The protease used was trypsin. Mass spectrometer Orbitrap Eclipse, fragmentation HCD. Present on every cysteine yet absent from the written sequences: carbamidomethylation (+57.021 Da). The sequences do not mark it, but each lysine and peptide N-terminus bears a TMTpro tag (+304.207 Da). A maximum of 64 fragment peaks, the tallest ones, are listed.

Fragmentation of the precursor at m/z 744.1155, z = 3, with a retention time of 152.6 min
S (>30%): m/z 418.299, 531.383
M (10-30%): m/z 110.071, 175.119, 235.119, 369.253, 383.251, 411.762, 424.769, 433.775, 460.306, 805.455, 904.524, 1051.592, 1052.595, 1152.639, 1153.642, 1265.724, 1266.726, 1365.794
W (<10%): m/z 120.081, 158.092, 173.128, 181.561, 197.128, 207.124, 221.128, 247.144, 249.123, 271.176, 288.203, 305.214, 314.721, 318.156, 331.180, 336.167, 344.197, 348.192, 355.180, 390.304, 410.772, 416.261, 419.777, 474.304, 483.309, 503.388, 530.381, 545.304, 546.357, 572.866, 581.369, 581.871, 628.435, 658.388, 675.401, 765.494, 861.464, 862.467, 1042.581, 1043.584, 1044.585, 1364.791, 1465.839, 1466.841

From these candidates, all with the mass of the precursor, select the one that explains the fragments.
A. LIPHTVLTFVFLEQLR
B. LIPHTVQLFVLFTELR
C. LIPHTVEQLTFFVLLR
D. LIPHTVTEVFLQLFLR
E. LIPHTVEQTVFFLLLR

Option A: LIPHTVLTFVFLEQLR.

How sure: firm
Assigned peaks: y1 (175.119), y2 (288.203), y3 (416.261), y4 (545.304), y5 (658.388), y6 (805.455), y7 (904.524), y8 (1051.592), y9 (1152.639), y10 (1265.724), y11 (1364.791), y12 (1465.839), b1 (418.299), b2 (531.383), b3 (628.435), b4 (765.494), b4^2 (383.251), b5^2 (433.775), b6^2 (483.309), y1-NH3 (158.092), y2-NH3 (271.176), b5-H2O^2 (424.769), b6-H2O^2 (474.304), b8-H2O^2 (581.369), a1 (390.304), a2 (503.388), internal-PH-CO (207.124), internal-TF-CO (221.128), internal-PH (235.119), internal-FV (247.144), internal-TF (249.123), internal-PHT-H2O (318.156), internal-PHT (336.167), internal-TFV (348.192), immonium H (110.071), immonium F (120.081), cleaved tag (305.214), b8-H2O^2 M+1 (581.871), y8 M+1 (1052.595), y9 M+1 (1153.642), y10 M+1 (1266.726)